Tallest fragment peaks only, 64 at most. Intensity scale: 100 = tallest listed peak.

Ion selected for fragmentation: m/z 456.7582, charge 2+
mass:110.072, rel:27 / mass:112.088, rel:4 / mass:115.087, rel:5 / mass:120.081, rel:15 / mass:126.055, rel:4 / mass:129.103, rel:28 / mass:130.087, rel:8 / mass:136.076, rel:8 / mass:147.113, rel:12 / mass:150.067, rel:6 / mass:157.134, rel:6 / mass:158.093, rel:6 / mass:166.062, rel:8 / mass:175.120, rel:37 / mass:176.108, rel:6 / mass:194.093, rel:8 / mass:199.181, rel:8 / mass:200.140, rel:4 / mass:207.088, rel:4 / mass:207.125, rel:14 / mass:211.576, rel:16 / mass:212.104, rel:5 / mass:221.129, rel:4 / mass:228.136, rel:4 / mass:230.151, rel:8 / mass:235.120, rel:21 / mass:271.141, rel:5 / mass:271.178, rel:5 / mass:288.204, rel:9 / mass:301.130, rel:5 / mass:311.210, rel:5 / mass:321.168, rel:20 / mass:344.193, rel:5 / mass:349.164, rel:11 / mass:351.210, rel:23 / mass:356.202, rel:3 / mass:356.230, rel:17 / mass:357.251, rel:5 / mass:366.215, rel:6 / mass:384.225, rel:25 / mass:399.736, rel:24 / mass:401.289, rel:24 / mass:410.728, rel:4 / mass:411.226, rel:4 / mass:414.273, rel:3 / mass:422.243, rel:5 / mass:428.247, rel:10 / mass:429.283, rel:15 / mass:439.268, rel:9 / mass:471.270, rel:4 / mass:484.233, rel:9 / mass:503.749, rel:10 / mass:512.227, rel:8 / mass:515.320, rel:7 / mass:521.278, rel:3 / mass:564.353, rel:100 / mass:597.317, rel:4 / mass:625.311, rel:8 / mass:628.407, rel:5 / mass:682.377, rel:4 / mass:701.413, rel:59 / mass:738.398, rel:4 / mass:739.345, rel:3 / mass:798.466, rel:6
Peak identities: 175.120 y(1) +R | 288.204 y(2) +L | 401.289 y(3) +I | 564.353 y(4) +Y | 701.413 y(5) +H | 351.210 y(5)(2+) | 798.466 y(6) +P | 399.736 y(6)(2+) | 428.247 y(7)(2+) +G | 212.104 b(3) +GGP | 349.164 b(4) +H | 512.227 b(5) +Y | 625.311 b(6) +I | 738.398 b(7) +L | 158.093 y(1)-17 | 271.178 y(2)-17 | 194.093 b(3)-18 | 321.168 a(4) | 484.233 a(5) | 597.317 a(6) | 207.125 int. PH-28 | 235.120 int. PH | 301.130 int. HY | 110.072 Imm-H | 112.088 Imm-R-17 | 136.076 Imm-Y
Candidate peptides:
1. GGPHYILR, high
Modified residues: none
Formula: C42H65N13O10
Theoretical neutral mass: 911.4977 Da
Intensity explained: 61%
Bond coverage: 7 of 7
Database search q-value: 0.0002
Species: Drosophila melanogaster
Precursor neutral mass: 911.502 Da
Specificity: one end was not made by the enzyme

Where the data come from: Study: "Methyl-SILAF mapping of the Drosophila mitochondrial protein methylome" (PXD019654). Species sampled: Drosophila melanogaster. Protease: trypsin. Fragmentation type: HCD.